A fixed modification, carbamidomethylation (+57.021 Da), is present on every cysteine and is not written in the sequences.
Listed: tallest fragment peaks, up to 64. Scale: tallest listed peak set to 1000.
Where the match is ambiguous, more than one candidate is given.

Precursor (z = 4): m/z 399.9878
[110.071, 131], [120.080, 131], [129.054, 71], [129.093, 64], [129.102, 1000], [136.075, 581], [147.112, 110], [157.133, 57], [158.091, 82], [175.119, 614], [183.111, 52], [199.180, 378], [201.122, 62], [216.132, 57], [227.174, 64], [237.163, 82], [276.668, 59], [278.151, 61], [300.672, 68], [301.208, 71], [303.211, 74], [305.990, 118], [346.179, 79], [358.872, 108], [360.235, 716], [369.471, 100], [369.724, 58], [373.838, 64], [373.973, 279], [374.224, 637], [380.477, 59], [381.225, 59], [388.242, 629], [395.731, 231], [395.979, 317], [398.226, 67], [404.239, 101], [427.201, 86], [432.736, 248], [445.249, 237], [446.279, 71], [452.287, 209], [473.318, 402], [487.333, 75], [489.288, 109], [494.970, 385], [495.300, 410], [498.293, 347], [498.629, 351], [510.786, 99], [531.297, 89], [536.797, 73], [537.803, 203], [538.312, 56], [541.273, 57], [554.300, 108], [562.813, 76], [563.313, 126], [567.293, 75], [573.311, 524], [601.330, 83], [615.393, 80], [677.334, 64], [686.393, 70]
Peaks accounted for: 175.119 -> y1 +R, 303.211 -> y2 +K, 360.235 -> y3 +G, 473.318 -> y4 +I, 237.163 -> y4 2+, 301.208 -> y5 2+ +K, 388.242 -> y7 2+ +SS, 452.287 -> y8 2+ +K, 494.970 -> y12 3+, 531.297 -> b4, 562.813 -> b9 2+, 158.091 -> y1-NH3, 677.334 -> b5-NH3, 554.300 -> b9-NH3 2+, 395.731 -> precursor-NH3 4+, 120.080 -> F immonium, 136.075 -> Y immonium, 395.979 -> precursor-NH3 4+ 13C, 495.300 -> y12 3+ 13C
Sequence: NFRLYKSSKIGKR - 99%
Modified residues: none | Formula: C72H121N23O18 | Share of listed intensity explained: 43% | Protein match: DNA-directed primase/polymerase protein (PRIMPOL, Q96LW4) | Organism: Homo sapiens | Neutral mass: 1595.922 Da

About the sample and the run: The sample is from Homo sapiens. Peptides were produced with trypsin as the protease. Fragmentation was done with HCD.